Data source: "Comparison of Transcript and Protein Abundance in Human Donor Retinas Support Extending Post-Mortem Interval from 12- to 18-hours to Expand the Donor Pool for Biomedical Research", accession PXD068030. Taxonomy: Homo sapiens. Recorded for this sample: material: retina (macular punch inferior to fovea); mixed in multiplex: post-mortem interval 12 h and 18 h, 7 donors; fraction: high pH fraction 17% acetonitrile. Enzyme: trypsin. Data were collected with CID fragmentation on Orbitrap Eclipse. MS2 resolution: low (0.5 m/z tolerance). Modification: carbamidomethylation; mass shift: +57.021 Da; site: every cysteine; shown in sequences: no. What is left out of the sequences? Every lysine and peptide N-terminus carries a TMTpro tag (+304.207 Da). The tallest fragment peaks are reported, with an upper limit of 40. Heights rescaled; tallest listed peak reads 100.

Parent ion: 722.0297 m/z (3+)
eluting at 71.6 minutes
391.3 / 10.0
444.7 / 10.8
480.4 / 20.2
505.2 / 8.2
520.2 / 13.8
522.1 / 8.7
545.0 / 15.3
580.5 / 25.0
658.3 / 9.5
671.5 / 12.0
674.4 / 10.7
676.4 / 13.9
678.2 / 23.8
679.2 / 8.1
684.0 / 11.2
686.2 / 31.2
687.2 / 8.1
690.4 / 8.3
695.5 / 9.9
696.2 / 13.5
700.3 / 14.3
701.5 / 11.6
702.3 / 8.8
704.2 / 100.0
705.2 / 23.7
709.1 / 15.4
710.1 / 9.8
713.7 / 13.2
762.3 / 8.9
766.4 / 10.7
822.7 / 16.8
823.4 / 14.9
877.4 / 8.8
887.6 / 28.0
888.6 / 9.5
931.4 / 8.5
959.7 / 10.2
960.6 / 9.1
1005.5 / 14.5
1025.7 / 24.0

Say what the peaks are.
391.3: y3 +SER, 520.2: y4 +E, 877.4: y7 +EDL, 1005.5: y8 +Q, 695.5: y12(2+), 505.2: b2 +EA, 704.2: b4 +QA, 959.7: b7 +ALA, 545.0: b8(2+) +E, 580.5: b9(2+) +A, 709.1: b11(2+) +QE, 887.6: b14(2+) +DLE, 686.2: b4-H2O or y12-H2O(2+), 766.4: y14(2+) or b12(2+), 705.2: b4 M+1

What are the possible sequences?
EAQAALAEAQEDLESER (99%)